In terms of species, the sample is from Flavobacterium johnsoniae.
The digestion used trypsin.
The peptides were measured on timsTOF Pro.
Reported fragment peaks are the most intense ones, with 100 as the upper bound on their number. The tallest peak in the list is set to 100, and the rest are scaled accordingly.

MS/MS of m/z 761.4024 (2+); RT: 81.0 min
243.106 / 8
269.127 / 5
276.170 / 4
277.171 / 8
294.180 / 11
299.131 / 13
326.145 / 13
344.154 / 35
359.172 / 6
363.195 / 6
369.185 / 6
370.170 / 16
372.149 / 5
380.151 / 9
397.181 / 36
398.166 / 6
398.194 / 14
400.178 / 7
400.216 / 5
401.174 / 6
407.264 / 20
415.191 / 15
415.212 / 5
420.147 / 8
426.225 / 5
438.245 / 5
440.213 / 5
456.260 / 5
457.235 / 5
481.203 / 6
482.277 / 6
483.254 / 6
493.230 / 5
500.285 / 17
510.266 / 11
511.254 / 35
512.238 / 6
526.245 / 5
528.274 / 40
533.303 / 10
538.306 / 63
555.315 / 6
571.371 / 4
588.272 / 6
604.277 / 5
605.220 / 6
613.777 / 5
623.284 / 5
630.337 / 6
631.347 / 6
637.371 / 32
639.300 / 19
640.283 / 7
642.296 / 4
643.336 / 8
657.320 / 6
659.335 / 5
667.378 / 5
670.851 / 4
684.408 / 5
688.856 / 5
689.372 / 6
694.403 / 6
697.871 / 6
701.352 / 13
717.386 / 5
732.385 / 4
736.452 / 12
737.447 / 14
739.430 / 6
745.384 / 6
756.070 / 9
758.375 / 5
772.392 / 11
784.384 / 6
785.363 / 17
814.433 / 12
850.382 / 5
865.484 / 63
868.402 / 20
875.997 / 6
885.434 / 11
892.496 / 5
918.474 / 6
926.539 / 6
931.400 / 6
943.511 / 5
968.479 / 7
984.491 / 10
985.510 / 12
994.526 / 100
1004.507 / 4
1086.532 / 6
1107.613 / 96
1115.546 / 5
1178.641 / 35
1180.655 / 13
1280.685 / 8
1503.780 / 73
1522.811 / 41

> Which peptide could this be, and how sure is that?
{"AGNTALEEVVMIFK": "near certain"}

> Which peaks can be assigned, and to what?
mz,ion
243.106,b3+
276.170,y2-H2O+
294.180,y2+
326.145,b4-H2O+
344.154,b4+
397.181,b5-H2O+
398.166,b5-NH3+
400.216,internal-NTAL
407.264,y3+
415.191,b5+
500.285,a6+
510.266,b6-H2O+
511.254,b6-NH3+
528.274,b6+
538.306,y4+
631.347,y11-H2O++
637.371,y5+
639.300,b7-H2O+
640.283,b7-NH3+
657.320,b7+
688.856,y12-NH3++
736.452,y6+
865.484,y7+
868.402,b9-NH3+
885.434,b9+
984.491,b10+
994.526,y8+
1107.613,y9+
1115.546,b11+
1178.641,y10+